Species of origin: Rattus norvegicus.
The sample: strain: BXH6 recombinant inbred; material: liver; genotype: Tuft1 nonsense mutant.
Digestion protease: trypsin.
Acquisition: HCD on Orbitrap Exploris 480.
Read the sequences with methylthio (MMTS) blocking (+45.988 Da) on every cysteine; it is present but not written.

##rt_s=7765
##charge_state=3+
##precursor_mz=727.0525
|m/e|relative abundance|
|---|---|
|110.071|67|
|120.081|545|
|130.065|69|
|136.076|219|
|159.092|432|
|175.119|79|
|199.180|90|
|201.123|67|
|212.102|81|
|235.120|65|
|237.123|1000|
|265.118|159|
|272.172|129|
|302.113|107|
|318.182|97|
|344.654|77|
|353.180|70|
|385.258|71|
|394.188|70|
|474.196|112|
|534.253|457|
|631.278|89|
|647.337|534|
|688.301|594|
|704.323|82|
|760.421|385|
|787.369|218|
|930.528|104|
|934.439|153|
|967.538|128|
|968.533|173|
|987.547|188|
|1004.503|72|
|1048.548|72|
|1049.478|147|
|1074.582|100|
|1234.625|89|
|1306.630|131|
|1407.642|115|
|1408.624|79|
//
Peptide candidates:
#1 FGLLQGTSAETSGGLLICLPR (secure)
Molecular formula: C95H159N25O29S2; Theoretical neutral mass: 2178.1177 Da; Precursor mass error: +8.2 ppm; Intensity explained: 38%; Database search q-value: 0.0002; Source protein: Selenide, water dikinase 2 (rCG_40148, A0A8I6AUE8); Observed mass: 2178.136 Da
Peak assignments:
120.081,immonium F
647.337,y5
534.253,y4
760.421,y6
987.547,y9
1306.630,b14
272.172,y2
930.528,y8
1074.582,y10
318.182,b3
175.119,y1
1004.503,b10
385.258,y3